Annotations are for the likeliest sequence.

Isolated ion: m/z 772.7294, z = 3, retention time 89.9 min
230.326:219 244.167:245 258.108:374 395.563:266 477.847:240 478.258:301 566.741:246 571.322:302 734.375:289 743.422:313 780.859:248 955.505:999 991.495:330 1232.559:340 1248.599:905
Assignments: 743.422: y7, 955.505: y9 +PD, 478.258: y9 2+, 571.322: b5, 734.375: b6 +Y, 991.495: b8 +QE, 1248.599: b11 +AAD, 258.108: internal-QE
Suggested sequence: RAIETYQEAADLPDAPTDLVK
ID confidence: 90%
Other candidates: none close
Monoisotopic mass: 2315.1645 Da
Precursor error: +0.8 ppm
Share of listed intensity explained: 68%
Cleavages seen: 6 of 20
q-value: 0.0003
Source protein: Aspartyl/asparaginyl beta-hydroxylase (Asph, Q8BSY0)
Location: 383-403
Observed mass: 2315.166 Da

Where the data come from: The specimen is from Mus musculus. The protease here was trypsin. Run on Orbitrap Exploris 480, fragmented with HCD.